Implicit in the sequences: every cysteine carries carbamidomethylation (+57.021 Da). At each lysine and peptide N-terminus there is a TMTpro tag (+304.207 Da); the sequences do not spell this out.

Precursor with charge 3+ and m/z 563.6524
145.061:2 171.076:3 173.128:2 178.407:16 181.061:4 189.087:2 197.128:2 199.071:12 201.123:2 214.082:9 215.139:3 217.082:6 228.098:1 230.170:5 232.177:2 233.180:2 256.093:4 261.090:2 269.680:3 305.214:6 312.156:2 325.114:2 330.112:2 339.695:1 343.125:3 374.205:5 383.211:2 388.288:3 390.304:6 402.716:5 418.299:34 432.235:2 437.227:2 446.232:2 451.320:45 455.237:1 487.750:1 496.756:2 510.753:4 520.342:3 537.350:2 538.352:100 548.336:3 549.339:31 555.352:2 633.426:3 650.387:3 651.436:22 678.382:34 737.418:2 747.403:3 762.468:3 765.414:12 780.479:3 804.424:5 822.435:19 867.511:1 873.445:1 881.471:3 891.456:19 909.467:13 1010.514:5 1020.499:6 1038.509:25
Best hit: IMESGSELSK (firm)
Explained intensity: 81%; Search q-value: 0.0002; Protein: CCR4-NOT transcription complex subunit 9 (CNOT9, Q92600); Position in protein: 170-179; Protein's organism: Homo sapiens; Residues whose order the peaks leave open: none
Annotated peaks:
m/z 145.061: internal-SG
m/z 173.128: internal-LS-28
m/z 189.087: internal-ES-28
m/z 199.071: internal-ES-18
m/z 201.123: internal-LS
m/z 217.082: internal-ES
m/z 261.090: internal-ME
m/z 269.680: y2^2
m/z 305.214: intact tag
m/z 390.304: a1
m/z 418.299: b1
m/z 451.320: y1
m/z 520.342: y2-18
m/z 538.352: y2
m/z 549.339: b2
m/z 633.426: y3-18
m/z 650.387: a3
m/z 651.436: y3
m/z 678.382: b3
m/z 737.418: a4
m/z 747.403: b4-18
m/z 762.468: y4-18
m/z 765.414: b4
m/z 780.479: y4
m/z 804.424: b5-18
m/z 822.435: b5
m/z 867.511: y5
m/z 881.471: a6
m/z 891.456: b6-18
m/z 909.467: b6
m/z 1010.514: a7
m/z 1020.499: b7-18
m/z 1038.509: b7

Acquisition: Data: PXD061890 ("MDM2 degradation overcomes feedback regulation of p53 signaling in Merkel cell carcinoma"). Species of origin: Homo sapiens. The protease used was trypsin. Fragmentation: HCD; instrument: Orbitrap Fusion Lumos.